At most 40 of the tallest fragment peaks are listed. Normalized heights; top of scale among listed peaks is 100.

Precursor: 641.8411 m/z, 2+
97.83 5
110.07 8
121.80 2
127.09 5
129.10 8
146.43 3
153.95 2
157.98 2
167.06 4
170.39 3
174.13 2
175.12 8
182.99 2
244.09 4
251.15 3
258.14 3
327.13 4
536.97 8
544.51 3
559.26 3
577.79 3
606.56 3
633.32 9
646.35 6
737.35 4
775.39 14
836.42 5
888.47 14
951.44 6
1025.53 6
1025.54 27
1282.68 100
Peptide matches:
  KEHLEQITER: 0.99
Formula: C54H91N17O19; Precursor mass error: -0.1 ppm; Matched intensity: 68%; Bond coverage: 6 of 9; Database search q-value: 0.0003; Neutral mass: 1281.668 Da
Explained peaks:
110.07: immonium H
175.12: y1
258.14: b2
577.79: y9²⁺
633.32: prec-NH3²⁺
646.35: y5
775.39: y6
888.47: y7
1025.54: y8
1282.68: prec

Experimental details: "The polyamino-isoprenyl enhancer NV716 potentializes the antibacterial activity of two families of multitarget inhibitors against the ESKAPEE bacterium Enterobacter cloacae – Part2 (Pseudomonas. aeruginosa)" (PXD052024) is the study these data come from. Taxon: Pseudomonas aeruginosa BWHPSA046. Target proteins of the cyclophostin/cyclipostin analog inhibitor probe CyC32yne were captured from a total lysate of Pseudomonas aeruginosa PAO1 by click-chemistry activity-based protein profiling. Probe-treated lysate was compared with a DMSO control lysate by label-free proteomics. Recorded for this sample: strain: PAO1; material: total cell lysate; extract: streptavidin enrichment of desthiobiotin-clicked proteins. The proteins underwent trypsin digestion. Acquisition was done on Q Exactive Plus. Fragment peaks have been charge-reduced to 1+ wherever their charge could be determined.